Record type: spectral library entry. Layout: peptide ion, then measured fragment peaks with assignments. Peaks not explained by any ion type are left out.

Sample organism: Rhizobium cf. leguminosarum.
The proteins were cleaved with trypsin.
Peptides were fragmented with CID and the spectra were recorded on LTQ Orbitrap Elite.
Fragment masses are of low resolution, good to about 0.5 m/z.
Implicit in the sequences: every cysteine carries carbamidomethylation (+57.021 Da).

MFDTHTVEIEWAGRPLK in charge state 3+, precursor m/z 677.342
278.93	63	b2
357.10	82	y3
393.92	79	b3
478.86	88	y8^2+
513.11	53	y4
570.18	266	y5
571.10	56	y5 M+1
584.68	230	y15^3+
632.23	61	b5
633.78	205	y16^3+
641.35	241	y6
642.31	70	y6 M+1
649.27	92	y11^2+
699.86	117	y12^2+
768.34	146	y13^2+
818.84	229	y14^2+
827.36	267	y7
837.34	92	b14^2+
876.35	999	y15^2+
942.44	134	b16^2+
950.37	487	y16^2+
956.36	67	y8
961.34	101	b8
1203.38	75	b10
1204.32	66	b10 M+1
Probability: 0.99

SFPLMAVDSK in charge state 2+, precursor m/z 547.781
206.91	100	a2
233.92	26	y2
234.90	64	b2
349.02	20	y3
430.59	999	y8^2+
448.07	28	y4
519.18	30	y5
650.21	33	y6
763.27	25	y7
860.33	325	y8
861.35	82	b8
Probability: 0.99

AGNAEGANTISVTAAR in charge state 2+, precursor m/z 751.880
245.93	59	y2
317.01	108	y3
418.15	386	y4
419.03	58	y4 M+1
426.01	158	b5-17
443.03	92	b5
482.08	59	b6-18
483.02	62	b6-17
517.18	178	y5
518.05	43	y5 M+1
554.03	262	b7-17
571.16	55	b7
604.20	999	y6
605.14	190	y6 M+1
630.84	51	y13^2+
668.18	60	b8-17
685.17	85	b8
687.73	80	y14^2+
716.23	70	y15^2+
717.33	340	y7
718.22	73	y7 M+1
742.84	273	prec-18^2+
768.22	65	b9-18
769.19	116	b9-17
786.21	92	b9
800.37	43	y8-18
818.36	265	y8
819.37	86	y8 M+1
881.34	155	b10-18
882.34	307	b10-17
883.36	84	b10-17 M+1
899.35	148	b10
900.34	51	b10 M+1
915.37	109	y9-17
932.39	624	y9
933.39	187	y9 M+1
986.36	105	b11
987.44	38	b11 M+1
1003.44	147	y10
1004.39	91	y10 M+1
1042.46	98	y11-18
1060.52	939	y11
1061.52	404	y11 M+1
1067.45	96	b12-18
1068.38	120	b12-17
1069.51	40	b12-17 M+1
1085.45	74	b12
1086.46	51	b12 M+1
1171.48	49	y12-18
1172.47	54	y12-17
1186.47	81	b13
1189.56	384	y12
1190.48	144	y12 M+1
1328.56	55	b15
Probability: 0.99

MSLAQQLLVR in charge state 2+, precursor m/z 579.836
174.90	111	y1
190.91	30	a2
218.86	32	b2
273.98	203	y2
313.98	234	b3-18
331.99	80	b3
375.01	39	a4
387.09	259	y3
388.16	48	y3 M+1
403.00	131	b4
404.07	27	b4 M+1
470.66	228	y8^2+
482.11	999	y4-18
500.17	128	y4
501.28	29	y4 M+1
513.06	18	b5-18
514.16	141	y9^2+ or b5-17
531.09	125	b5
532.10	32	b5 M+1
570.68	323	prec-18^2+
628.21	257	y5
629.24	37	y5 M+1
641.12	31	b6-18
659.08	67	b6
744.26	24	a7
754.31	56	b7-18
756.35	494	y6
757.37	134	y6 M+1
772.19	113	b7
810.28	29	y7-17
827.35	376	y7
828.40	108	y7 M+1
867.34	26	b8-18
868.35	37	b8-17
885.30	118	b8
940.45	121	y8
941.48	63	y8 M+1
966.36	47	b9-18
984.37	95	b9
985.38	29	b9 M+1
Probability: 0.99